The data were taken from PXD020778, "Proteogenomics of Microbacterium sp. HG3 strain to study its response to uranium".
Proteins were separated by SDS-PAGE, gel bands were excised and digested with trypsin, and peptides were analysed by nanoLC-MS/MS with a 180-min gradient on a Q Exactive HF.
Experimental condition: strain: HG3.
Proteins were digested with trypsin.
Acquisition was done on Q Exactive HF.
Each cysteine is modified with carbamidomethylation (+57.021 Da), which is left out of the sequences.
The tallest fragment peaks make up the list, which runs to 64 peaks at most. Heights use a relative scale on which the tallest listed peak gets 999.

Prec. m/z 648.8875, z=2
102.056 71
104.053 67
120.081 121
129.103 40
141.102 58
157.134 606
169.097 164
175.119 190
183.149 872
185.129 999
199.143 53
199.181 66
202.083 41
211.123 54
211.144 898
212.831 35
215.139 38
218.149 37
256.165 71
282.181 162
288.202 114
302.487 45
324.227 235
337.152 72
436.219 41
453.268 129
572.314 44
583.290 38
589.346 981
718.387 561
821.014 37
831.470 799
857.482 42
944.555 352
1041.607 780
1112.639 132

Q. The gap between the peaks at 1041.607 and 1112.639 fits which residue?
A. A gap of 71.032 fits alanine (A), residue mass 71.037.

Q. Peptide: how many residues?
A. Number of residues: 12.

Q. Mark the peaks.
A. 102.06 imm. E | 120.08 imm. F | 141.10 int AP-28 | 157.13 a2 | 169.10 int AP | 175.12 y1 | 183.15 int PL-28 | 185.13 b2 | 211.14 int PL | 256.17 b3 | 282.18 int LAP | 288.20 y2 | 324.23 int PLI | 453.27 int PLIE | 572.31 y5-17 | 589.35 y5 | 718.39 y6 | 831.47 y7 | 944.56 y8 | 1041.61 y9 | 1112.64 y10

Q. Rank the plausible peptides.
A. ALAPLIEPGFLR - 99%

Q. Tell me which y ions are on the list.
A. y1, y2, y5, y6, y7, y8, y9 and y10.